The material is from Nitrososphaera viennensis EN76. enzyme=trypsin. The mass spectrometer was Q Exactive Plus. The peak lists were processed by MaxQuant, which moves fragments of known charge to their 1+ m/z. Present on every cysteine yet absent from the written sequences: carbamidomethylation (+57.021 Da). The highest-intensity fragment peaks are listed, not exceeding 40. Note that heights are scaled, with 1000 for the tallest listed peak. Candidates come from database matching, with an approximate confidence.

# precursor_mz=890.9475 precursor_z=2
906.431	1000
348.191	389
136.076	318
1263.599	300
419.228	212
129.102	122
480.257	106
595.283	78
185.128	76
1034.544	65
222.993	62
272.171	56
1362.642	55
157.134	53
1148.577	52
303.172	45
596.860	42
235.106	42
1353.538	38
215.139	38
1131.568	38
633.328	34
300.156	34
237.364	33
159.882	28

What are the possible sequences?
- ALYAVDNKPVDDAYAR - 0.99

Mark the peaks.
y4 480.26; y5 595.28; y8 906.43; y10 1148.58; y11 1263.60; b2 185.13; b3 348.19; b4 419.23; b6 633.33; a2 157.13; int. YA 235.11; imm Y 136.08

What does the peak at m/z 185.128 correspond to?
mz=185.128; ion=b2; description=the first 2 residues (AL), charge 1+

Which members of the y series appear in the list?
y4, y5, y8, y10 and y11.